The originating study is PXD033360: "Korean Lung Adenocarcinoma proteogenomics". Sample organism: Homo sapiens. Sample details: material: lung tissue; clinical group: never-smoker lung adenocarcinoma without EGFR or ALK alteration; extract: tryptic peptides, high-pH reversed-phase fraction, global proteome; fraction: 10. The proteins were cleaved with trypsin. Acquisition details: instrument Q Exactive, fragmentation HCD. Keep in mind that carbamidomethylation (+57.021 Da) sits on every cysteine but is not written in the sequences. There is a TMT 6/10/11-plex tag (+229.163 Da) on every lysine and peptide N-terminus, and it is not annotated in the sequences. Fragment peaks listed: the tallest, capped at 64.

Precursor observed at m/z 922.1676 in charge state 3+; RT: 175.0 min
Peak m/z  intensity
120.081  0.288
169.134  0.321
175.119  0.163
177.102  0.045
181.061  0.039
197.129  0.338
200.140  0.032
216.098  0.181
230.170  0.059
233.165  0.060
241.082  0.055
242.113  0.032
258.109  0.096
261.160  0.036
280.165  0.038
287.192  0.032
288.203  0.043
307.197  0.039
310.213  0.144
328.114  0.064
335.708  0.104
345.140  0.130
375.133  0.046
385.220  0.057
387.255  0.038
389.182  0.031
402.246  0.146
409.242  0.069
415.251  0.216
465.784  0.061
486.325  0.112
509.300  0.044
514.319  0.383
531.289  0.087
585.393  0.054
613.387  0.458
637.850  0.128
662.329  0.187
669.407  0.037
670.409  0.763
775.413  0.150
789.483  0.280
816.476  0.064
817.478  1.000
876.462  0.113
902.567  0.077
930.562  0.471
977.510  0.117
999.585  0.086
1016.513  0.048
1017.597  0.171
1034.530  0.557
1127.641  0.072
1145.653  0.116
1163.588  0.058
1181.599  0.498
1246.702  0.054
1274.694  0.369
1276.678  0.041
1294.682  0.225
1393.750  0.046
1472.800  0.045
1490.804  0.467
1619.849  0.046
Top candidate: GQVVGFISQEPVLFGTTIMENIR
ID confidence: secure, 99%
Modified residues: only the fixed ones
Chemical formula: C122[13C]4H203N30[15N]O36S
Theoretical neutral mass: 2763.4832 Da
Precursor error: -0.8 ppm
Backbone bonds with an ion: 22 of 22
Protein's organism: Homo sapiens
Observed mass: 2763.481 Da
Order not fixed by the main ion series: none
Fragment assignments: 175.12 = y1, 288.20 = y2, 402.25 = y3, 531.29 = y4, 662.33 = y5, 775.41 = y6, 876.46 = y7, 977.51 = y8, 1034.53 = y9, 1181.60 = y10, 1294.68 = y11, 1393.75 = y12, 1490.80 = y13, 1619.85 = y14, 287.19 = b1, 415.25 = b2, 514.32 = b3, 613.39 = b4, 670.41 = b5, 817.48 = b6, 930.56 = b7, 1017.60 = b8, 1145.65 = b9, 1274.69 = b10, 385.22 = y3-NH3, 1016.51 = y9-H2O, 1163.59 = y10-H2O, 1276.68 = y11-H2O, 1472.80 = y13-H2O, 999.59 = b8-H2O, 1127.64 = b9-H2O, 387.26 = a2, 486.33 = a3, 585.39 = a4, 789.48 = a6, 902.57 = a7, 1246.70 = a10, 169.13 = int PV-CO, 197.13 = int PV, 216.10 = int SQ, 233.17 = int FI-CO, 258.11 = int QE, 261.16 = int FI, 310.21 = int PVL, 345.14 = int SQE, 375.13 = int MEN, 120.08 = imm. F, 230.17 = whole tag